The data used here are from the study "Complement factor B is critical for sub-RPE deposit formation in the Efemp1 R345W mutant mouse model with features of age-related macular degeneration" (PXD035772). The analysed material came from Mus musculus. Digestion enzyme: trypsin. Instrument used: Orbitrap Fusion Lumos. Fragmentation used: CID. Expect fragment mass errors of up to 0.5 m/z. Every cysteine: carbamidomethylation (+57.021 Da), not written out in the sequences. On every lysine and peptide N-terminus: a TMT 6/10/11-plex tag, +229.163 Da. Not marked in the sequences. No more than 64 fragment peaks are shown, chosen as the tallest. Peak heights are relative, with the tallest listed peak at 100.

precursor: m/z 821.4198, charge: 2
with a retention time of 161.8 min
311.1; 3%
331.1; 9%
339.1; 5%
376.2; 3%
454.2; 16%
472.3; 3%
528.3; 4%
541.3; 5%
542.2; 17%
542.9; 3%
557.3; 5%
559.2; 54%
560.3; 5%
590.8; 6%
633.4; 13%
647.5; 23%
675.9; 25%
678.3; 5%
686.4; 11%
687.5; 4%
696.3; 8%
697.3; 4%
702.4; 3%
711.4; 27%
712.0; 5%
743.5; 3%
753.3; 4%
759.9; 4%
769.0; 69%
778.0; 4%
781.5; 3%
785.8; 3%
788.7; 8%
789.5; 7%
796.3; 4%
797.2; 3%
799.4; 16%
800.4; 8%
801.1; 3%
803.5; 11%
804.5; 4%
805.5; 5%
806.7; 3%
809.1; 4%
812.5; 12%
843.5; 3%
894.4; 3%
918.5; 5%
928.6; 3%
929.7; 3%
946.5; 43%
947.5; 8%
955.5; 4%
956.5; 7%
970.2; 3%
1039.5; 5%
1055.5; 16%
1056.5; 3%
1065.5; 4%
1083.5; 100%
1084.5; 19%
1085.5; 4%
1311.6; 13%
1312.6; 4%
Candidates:
1. TPEELFHPLGADS [very strong, 99%]
Modifications: only the fixed ones; Calculated mass: 1640.8249 Da; Mass error: +0.1 ppm; Protein's organism: Mus musculus; Precursor neutral mass: 1640.825 Da
Fragment annotation:
b1 331.1
y6-H2O 541.3
b7^2+ 542.2
b3 557.3
y6 559.2
y6 iso1 560.3
b9^2+ or y12-H2O^2+ 647.5
b10^2+ 675.9
y7-H2O 678.3
b4 686.4
b4 iso1 687.5
y7 696.3
y7 iso1 697.3
b11^2+ 711.4
b12^2+ 769.0
b5-H2O 781.5
b5 799.4
b5 iso1 800.4
prec-H2O^2+ 812.5
y8 843.5
a6 918.5
b6 946.5
b6 iso1 947.5
y9 956.5
a7 1055.5
b7-H2O 1065.5
b7 1083.5
b7 iso1 1084.5
y12 1311.6
y12 iso1 1312.6